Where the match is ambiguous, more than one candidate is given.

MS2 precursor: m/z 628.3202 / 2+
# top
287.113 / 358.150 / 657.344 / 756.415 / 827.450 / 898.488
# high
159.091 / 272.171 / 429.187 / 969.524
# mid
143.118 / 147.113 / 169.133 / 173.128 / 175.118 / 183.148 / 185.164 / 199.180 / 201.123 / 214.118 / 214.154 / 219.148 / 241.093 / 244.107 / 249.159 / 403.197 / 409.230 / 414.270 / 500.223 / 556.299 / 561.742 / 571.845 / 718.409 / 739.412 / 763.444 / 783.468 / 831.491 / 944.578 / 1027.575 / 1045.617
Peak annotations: immonium W = 159.091, internal-VT-CO = 173.128, y1 = 175.118, internal-VT = 201.123, internal-AAA = 214.118, y2 = 272.171, b2 = 287.113, b3 = 358.150, y3 = 409.230, b4 = 429.187, b5 = 500.223, y4 = 556.299, y5 = 657.344, y6 = 756.415, y7 = 827.450, y8 = 898.488, y9 = 969.524
Assignment: (+43.01)-GWAAAVTFHPR
Assignment confidence: high, 99%
Precursor error: +0.0 ppm | Organism: Homo sapiens | Order not fixed by the main ion series: G1-W2

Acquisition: Biological source: Homo sapiens. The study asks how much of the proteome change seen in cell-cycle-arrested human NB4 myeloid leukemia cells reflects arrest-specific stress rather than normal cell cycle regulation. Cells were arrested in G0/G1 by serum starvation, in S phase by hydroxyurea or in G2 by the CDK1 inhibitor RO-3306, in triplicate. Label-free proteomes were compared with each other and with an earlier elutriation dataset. Sample conditions: strain: NB4; material: cells; medium: RPMI-1640; method: label-free nanoLC-MS/MS, Q Exactive, Top10 HCD. Protein digestion was performed with trypsin. Fragmentation was carried out by HCD.